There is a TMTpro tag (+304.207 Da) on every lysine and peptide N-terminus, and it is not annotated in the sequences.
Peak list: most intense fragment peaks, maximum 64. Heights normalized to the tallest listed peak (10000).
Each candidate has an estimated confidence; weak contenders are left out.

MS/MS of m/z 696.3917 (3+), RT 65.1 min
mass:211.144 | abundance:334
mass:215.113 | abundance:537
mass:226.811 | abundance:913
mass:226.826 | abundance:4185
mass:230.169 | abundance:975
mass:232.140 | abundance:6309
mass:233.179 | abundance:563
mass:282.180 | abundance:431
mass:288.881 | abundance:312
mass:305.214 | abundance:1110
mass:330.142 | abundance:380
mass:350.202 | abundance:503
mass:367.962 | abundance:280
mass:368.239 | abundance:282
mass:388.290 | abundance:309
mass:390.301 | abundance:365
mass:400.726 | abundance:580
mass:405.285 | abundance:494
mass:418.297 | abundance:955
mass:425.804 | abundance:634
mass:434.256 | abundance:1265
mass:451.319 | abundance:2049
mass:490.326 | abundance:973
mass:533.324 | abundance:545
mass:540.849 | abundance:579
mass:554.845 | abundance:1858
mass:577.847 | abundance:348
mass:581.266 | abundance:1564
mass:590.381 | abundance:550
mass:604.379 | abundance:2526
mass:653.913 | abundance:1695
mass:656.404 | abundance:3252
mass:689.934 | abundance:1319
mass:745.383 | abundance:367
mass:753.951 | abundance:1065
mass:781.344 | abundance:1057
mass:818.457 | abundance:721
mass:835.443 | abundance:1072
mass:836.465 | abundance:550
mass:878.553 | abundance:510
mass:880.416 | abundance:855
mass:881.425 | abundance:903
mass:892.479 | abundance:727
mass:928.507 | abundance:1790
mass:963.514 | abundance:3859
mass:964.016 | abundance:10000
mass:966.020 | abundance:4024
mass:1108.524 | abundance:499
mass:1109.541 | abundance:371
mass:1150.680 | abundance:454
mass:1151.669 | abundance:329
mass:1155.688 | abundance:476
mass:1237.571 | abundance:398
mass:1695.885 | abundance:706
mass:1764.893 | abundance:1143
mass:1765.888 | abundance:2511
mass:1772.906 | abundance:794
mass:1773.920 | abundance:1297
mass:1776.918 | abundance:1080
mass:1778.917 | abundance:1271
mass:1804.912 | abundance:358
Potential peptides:
1) LKEEVVAEYADGR, probability 99%
Modified residues: only the fixed ones; Calculated monoisotopic mass: 2086.1556 Da; Cleavages seen: 8 of 12; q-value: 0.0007; Organism: Bdellovibrio bacteriovorus; Precursor neutral mass: 2086.153 Da; Residues whose order the peaks leave open: A7-E8, Y9-D11, G12-R13
Explained peaks: 215.11 y2-NH3 | 232.14 y2 | 305.21 intact tag | 330.14 y3-NH3 | 390.30 a1 | 418.30 b1 | 425.80 b2 2+ | 490.33 b3 2+ | 554.85 b4 2+ | 581.27 y5 | 604.38 b5 2+ | 653.91 b6 2+ | 753.95 b8 2+ | 781.34 y7 | 835.44 y12 2+ | 880.42 y8 | 881.43 y8 iso1 | 928.51 b11 2+ | 1108.52 y10 | 1237.57 y11

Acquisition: The material is from Bdellovibrio bacteriovorus HD100. Conditions of this sample: strain: HD100 and K-12 MG1655; material: cell pellet; genotype: wild type; medium: Ca/HEPES buffer. Digestion enzyme: trypsin. Instrument of acquisition: Orbitrap Fusion Lumos.